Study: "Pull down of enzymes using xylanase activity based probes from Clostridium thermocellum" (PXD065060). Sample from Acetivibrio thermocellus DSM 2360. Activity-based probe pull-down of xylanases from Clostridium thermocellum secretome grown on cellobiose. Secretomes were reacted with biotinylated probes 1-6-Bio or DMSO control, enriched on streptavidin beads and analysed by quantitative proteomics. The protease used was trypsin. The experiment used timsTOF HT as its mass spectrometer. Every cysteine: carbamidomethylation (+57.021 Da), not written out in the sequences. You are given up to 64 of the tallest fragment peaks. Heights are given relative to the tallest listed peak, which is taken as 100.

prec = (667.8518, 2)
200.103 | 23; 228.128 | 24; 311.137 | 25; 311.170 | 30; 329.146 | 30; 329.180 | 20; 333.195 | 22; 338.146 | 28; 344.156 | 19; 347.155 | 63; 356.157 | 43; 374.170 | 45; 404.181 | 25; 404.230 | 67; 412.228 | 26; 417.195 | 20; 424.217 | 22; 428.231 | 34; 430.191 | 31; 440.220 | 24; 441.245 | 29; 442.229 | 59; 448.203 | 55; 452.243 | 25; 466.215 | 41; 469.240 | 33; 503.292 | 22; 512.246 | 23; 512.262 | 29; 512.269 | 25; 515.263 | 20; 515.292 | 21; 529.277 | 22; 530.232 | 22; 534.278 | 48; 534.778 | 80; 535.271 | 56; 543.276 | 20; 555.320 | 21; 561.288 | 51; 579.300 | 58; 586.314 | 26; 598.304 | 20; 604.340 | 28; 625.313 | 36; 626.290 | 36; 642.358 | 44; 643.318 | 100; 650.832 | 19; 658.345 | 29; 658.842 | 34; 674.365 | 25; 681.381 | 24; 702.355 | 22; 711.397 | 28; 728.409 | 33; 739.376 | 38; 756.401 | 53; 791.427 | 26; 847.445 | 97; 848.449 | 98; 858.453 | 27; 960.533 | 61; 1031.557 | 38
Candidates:
* INTQWLLTSGTT, probability 0.85
Modified residues: none
Mass error: +0.9 ppm
Termini: one end was not made by the enzyme
Residues the ladder does not order: I1-T3, Q4-W5, T8-T12
Ion assignments:
466.215 y5
579.300 y6
329.180 b3
643.318 b5
756.401 b6
347.155 y4-H2O
448.203 y5-H2O
561.288 y6-H2O
674.365 y7-H2O
311.170 b3-H2O
625.313 b5-H2O
626.290 b5-NH3
739.376 b6-NH3
728.409 a6
658.842 p-H2O++
344.156 internal-NTQ
428.231 internal-QWL
529.277 internal-TQWL
530.232 internal-NTQW